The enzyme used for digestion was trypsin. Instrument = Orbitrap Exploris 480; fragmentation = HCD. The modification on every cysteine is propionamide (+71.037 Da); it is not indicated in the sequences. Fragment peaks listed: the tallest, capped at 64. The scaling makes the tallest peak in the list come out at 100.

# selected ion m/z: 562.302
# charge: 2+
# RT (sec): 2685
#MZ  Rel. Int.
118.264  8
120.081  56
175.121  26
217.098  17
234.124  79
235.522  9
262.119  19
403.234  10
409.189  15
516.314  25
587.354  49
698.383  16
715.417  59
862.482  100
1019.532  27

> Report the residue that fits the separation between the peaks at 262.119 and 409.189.
That is a gap of 147.070, so it matches phenylalanine (F) (residue mass 147.068).

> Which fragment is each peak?
120.081 -> imm. F, 175.121 -> y1, 234.124 -> a2, 262.119 -> b2, 403.234 -> y3, 409.189 -> b3, 516.314 -> y4, 587.354 -> y5, 698.383 -> y6-NH3, 715.417 -> y6, 862.482 -> y7

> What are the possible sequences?
NFFQALLDR (0.99)

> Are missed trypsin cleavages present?
Count: 0.